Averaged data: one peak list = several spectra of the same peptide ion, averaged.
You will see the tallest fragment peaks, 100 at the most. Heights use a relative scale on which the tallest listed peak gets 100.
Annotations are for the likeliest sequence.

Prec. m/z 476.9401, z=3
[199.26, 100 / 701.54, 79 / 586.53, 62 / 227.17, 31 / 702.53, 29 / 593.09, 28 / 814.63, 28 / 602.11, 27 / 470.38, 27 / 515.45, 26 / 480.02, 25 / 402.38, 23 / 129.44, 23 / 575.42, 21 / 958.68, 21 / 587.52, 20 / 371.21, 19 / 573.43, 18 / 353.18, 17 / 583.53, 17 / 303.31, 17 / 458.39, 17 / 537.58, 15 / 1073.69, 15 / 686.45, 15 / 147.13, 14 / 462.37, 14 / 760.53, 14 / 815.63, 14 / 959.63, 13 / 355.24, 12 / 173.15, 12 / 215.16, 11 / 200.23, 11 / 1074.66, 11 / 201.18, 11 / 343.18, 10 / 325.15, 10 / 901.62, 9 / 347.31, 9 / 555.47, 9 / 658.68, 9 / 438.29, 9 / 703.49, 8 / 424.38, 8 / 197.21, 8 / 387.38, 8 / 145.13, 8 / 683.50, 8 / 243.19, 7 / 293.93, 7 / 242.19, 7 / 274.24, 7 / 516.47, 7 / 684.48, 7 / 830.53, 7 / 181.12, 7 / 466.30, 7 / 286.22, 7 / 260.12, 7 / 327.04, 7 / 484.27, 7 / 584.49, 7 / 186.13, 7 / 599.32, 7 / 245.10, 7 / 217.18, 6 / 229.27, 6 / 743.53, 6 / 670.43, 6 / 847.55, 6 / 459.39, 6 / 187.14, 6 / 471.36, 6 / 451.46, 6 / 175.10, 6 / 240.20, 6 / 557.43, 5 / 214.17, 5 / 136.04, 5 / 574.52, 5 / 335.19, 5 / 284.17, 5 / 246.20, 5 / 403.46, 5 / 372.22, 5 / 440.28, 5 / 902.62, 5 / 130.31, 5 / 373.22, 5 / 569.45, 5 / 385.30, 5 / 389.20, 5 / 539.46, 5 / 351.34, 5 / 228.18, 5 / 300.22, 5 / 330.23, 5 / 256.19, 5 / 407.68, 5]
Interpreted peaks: 147.13 is y1, 303.31 is y2, 402.38 is y3, 515.45 is y4, 586.53 is y5, 701.54 is y6, 351.34 is y6^2+, 814.63 is y7, 901.62 is y8, 451.46 is y8^2+, 958.68 is y9, 480.02 is y9^2+, 1073.69 is y10, 537.58 is y10^2+, 602.11 is y11^2+, 658.68 is y12^2+, 227.17 is b2, 385.30 is y3-NH3, 569.45 is y5-NH3, 593.09 is y11-H2O^2+, 199.26 is a2, 403.46 is y3 iso1, 516.47 is y4 iso1, 587.52 is y5 iso1, 702.53 is y6 iso1, 815.63 is y7 iso1, 902.62 is y8 iso1, 959.63 is y9 iso1, 1074.66 is y10 iso1
Leading candidate: LIEDGSLDALVRK (0.99)
PTMs: none | Formula: C62H109N17O21 | Bond coverage: 12 of 12

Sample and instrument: Source species: Zea mays. Fragmentation = HCD. Fragment tolerance: 0.5 m/z.